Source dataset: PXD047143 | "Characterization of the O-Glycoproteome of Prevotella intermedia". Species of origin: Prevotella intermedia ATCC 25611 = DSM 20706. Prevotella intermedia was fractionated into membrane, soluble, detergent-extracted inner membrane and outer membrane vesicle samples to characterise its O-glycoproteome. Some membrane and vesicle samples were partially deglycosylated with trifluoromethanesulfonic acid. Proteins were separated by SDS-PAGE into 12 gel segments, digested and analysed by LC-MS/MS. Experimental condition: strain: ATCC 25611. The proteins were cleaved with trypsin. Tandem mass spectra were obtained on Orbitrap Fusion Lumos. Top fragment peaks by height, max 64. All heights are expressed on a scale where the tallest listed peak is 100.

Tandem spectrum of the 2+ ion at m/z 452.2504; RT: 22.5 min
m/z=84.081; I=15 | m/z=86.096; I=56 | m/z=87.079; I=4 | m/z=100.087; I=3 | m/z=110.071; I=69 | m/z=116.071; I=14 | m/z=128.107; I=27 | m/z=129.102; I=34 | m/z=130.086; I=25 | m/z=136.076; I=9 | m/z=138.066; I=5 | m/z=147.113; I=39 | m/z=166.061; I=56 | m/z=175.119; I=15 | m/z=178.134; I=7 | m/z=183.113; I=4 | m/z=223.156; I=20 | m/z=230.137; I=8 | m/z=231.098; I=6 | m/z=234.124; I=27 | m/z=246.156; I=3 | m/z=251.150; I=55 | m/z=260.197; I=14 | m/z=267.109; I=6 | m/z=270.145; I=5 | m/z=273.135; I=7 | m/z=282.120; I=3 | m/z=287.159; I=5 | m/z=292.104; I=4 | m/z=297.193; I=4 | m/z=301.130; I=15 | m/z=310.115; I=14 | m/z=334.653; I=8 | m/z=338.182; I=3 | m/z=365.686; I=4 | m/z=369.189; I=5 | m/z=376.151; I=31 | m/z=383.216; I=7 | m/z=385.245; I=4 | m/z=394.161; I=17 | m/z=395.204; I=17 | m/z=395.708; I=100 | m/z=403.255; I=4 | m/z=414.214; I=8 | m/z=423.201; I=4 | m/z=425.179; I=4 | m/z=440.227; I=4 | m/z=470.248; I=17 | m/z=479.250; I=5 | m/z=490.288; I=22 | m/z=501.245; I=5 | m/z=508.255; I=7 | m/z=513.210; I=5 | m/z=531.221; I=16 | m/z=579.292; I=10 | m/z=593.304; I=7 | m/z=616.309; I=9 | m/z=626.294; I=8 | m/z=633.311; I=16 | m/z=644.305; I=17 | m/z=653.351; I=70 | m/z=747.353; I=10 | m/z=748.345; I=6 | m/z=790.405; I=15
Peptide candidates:
#1 IHYSE[+14.0157]IK, probability 90%
Calculated monoisotopic mass: 902.4862 Da | Measured neutral mass: 902.486 Da | Order taken from the database: none
Peak annotations:
- 147.113: y1
- 260.197: y2
- 403.255: y3
- 490.288: y4
- 653.351: y5
- 790.405: y6
- 395.708: y6²⁺
- 251.150: b2
- 414.214: b3
- 501.245: b4
- 644.305: b5
- 129.102: y1-H2O
- 130.086: y1-NH3
- 385.245: y3-H2O
- 626.294: b5-H2O
- 223.156: a2
- 616.309: a5
- 231.098: SE[+14.0157] internal
- 273.135: HY-CO internal
- 301.130: HY internal
- 376.151: YSE[+14.0157]-H2O internal
- 394.161: YSE[+14.0157] internal
- 531.221: HYSE[+14.0157] internal
- 84.081: imm K-NH3
- 86.096: imm L/I
- 110.071: imm H
- 136.076: imm Y